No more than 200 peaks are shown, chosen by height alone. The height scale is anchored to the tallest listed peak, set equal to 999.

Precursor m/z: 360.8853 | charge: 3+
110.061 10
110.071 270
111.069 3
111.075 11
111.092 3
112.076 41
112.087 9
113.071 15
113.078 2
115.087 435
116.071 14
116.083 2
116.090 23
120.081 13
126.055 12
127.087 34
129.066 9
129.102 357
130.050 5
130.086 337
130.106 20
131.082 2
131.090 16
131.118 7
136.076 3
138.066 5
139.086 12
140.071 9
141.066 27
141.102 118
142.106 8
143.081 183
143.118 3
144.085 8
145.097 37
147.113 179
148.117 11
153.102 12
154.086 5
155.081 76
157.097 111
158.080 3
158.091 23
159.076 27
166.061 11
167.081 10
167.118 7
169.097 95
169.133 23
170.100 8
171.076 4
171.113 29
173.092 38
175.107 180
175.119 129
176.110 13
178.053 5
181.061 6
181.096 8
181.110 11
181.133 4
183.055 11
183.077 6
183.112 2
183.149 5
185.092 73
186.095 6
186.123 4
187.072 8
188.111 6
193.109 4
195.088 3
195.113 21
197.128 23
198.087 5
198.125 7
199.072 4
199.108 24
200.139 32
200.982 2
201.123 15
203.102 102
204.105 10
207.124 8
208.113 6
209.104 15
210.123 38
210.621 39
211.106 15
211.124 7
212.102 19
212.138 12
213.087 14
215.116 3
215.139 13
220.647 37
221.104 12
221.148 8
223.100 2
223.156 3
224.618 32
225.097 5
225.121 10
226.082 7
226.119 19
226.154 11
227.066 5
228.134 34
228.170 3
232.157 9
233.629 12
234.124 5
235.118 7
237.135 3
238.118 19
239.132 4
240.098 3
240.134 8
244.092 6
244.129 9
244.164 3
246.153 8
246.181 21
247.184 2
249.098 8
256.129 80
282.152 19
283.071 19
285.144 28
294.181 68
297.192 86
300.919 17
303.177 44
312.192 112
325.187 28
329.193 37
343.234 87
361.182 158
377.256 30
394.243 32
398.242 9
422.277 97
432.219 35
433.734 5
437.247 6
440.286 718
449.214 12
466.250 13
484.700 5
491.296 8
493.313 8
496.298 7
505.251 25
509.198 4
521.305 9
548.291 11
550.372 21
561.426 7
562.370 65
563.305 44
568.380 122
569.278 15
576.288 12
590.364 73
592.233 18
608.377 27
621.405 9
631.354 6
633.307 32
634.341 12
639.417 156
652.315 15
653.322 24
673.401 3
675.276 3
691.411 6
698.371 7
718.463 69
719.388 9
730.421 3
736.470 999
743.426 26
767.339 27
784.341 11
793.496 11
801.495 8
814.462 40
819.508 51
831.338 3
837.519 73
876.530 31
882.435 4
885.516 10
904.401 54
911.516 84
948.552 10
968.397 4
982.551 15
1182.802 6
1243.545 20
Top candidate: AATTPAKPPVK, firm, 99%
Mods: none
Molecular formula: C49H85N13O14
Calculated mass: 1079.6339 Da
Bond coverage: 9 of 10
Peak annotations: y1 = 147.113 | y2 = 246.181 | y3 = 343.234 | y4 = 440.286 | y4++ = 220.647 | y5 = 568.380 | y6 = 639.417 | y7 = 736.470 | y8 = 837.519 | b2 = 143.081 | b3 = 244.129 | y1-H2O = 129.102 | y1-NH3 = 130.086 | y2-H2O = 228.170 | y4-H2O = 422.277 | y8-H2O = 819.508 | y10-H2O++ = 496.298 | b3-H2O = 226.119 | a2 = 115.087 | PA-CO internal = 141.102 | AT-CO internal = 145.097 | AT-H2O internal = 155.081 | PP-CO internal = 167.118 | PA internal = 169.097 | PV-CO internal = 169.133 | TP-CO internal = 171.113 | AT internal = 173.092 | TT-CO internal = 175.107 | TP-H2O internal = 181.096 | TT-H2O internal = 185.092 | PP internal = 195.113 | PV internal = 197.128 | TP internal = 199.108 | AK internal = 200.139 | TT internal = 203.102 | KP internal = 226.154 | PPV internal = 294.181 | PAK internal = 297.192 | PAKP internal = 394.243 | TPAK internal = 398.242 | PAKPP internal = 491.296 | PAKPPV internal = 590.364 | a2 13C = 116.090 | y1-H2O 13C = 130.106 | y1-NH3 13C = 131.090 | PA-CO internal 13C = 142.106 | b2 13C = 144.085 | y1 13C = 148.117 | PA internal 13C = 170.100 | TT-CO internal 13C = 176.110 | TT-H2O internal 13C = 186.095 | TT internal 13C = 204.105 | y4++ 13C = 221.148 | y2 13C = 247.184

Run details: Organisms in this study: Spodoptera frugiperda and Trichoplusia ni. Sample conditions: strain: Sf21; material: cells; extract: tryptic peptides, high pH reversed-phase prefractionated; method: MaxQuant Andromeda peak list, HCD FTMS. Peptides were generated by digestion with trypsin. Where isotope peaks gave a fragment's charge, it was converted to its singly charged m/z.